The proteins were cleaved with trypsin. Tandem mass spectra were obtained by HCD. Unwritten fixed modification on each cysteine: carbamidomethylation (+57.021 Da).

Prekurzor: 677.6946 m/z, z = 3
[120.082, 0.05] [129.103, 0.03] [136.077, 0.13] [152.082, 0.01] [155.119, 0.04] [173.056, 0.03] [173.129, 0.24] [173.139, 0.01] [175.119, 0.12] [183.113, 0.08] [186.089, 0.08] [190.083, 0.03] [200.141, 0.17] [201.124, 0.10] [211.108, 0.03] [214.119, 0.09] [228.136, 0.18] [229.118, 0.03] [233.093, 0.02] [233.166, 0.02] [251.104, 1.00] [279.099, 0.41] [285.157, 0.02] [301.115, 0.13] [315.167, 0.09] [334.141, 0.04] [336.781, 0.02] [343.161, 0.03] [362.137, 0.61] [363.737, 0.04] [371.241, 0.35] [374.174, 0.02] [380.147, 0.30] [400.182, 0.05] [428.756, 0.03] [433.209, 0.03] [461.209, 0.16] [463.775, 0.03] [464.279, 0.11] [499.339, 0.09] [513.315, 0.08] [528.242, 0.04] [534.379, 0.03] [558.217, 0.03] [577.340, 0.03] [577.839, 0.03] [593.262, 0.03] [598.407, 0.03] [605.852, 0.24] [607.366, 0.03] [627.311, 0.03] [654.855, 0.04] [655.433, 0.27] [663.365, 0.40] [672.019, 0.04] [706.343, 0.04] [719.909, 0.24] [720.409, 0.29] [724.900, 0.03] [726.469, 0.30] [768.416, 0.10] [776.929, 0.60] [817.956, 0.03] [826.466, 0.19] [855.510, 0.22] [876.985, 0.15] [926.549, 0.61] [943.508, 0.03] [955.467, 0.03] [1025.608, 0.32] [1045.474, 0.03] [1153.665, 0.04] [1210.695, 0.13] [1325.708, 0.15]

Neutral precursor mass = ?
2030.062 Da, i.e. (m/z − 1.00728) × 3.

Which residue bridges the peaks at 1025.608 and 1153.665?
Here the gap is 128.057, a match for glutamine (Q) with its residue mass of 128.059.

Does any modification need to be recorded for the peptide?
No.

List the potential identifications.
DYTVNLDGQVAEAGVKPVR (99%)

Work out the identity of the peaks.
175.119 = y1, 371.241 = y3, 499.339 = y4, 598.407 = y5, 655.433 = y6, 726.469 = y7, 363.737 = y7++, 855.510 = y8, 926.549 = y9, 463.775 = y9++, 1025.608 = y10, 513.315 = y10++, 1153.665 = y11, 577.340 = y11++, 1210.695 = y12, 605.852 = y12++, 1325.708 = y13, 663.365 = y13++, 719.909 = y14++, 776.929 = y15++, 826.466 = y16++, 876.985 = y17++, 279.099 = b2, 380.147 = b3, 593.262 = b5, 706.343 = b6, 654.855 = y13-NH3++, 768.416 = y15-NH3++, 817.956 = y16-NH3++, 362.137 = b3-H2O, 461.209 = b4-H2O, 251.104 = a2, 672.019 = prec-NH3+++, 173.056 = int(DG), 173.129 = int(TV-CO), 183.113 = int(TV-H2O), 186.089 = int(GQ), 200.141 = int(NL-CO), 201.124 = int(TV), 214.119 = int(VN), 228.136 = int(NL), 229.118 = int(LD), 285.157 = int(GQV), 301.115 = int(DGQ), 315.167 = int(TVN), 343.161 = int(NLD), 400.182 = int(NLDG), 136.077 = Y immonium, 577.839 = y11++ isotope, 720.409 = y14++ isotope

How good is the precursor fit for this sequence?
Expected m/z 677.6884; deviation +9.2 ppm.

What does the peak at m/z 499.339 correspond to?
Peak at m/z 499.339, assigned y4: the last 4 residues (KPVR), charge 1+.

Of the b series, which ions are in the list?
b2, b3, b5 and b6.